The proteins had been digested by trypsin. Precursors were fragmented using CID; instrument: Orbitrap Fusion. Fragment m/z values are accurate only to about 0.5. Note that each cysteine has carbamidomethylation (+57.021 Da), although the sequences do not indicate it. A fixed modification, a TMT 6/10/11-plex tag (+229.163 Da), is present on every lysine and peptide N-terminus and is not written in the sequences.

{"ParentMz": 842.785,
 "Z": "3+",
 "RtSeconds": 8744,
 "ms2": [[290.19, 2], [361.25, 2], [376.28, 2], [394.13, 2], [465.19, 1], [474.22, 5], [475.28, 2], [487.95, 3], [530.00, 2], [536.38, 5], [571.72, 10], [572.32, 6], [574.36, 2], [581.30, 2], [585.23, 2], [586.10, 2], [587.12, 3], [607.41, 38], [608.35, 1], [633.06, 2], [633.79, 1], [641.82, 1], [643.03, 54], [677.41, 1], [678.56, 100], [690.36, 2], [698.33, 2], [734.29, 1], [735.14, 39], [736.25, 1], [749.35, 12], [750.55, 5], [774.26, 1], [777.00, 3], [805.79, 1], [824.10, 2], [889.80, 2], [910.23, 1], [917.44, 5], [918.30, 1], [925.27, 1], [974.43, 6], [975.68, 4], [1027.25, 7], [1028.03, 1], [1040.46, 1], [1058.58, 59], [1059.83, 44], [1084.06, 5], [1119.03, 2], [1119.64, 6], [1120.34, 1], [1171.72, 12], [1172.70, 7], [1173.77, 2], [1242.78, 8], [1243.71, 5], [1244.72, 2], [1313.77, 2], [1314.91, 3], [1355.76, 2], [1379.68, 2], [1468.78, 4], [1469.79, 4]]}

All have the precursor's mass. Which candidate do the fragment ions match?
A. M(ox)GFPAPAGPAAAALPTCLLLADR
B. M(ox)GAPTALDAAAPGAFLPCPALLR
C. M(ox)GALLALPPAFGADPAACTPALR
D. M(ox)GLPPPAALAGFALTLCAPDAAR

The answer is A. Count the b and y ions that match: 21 for A, 2 for B, 2 for C and 3 for D.

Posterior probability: 99%
Fragment assignments:
290.19	y_2
361.25	y_3
474.22	y_4
475.28	y_4 isotope
530.00	y_9 2+
571.72	b_10 2+
581.30	b_3
607.41	b_11 2+
643.03	b_12 2+
678.56	b_13 2+
735.14	b_14 2+
749.35	b_5
777.00	y_15 2+
917.44	b_7
918.30	b_7 isotope
974.43	b_8
1027.25	b_19 2+
1058.58	y_9
1084.06	b_20 2+
1171.72	y_10
1172.70	y_10 isotope
1242.78	y_11
1243.71	y_11 isotope
1313.77	y_12
1468.78	b_14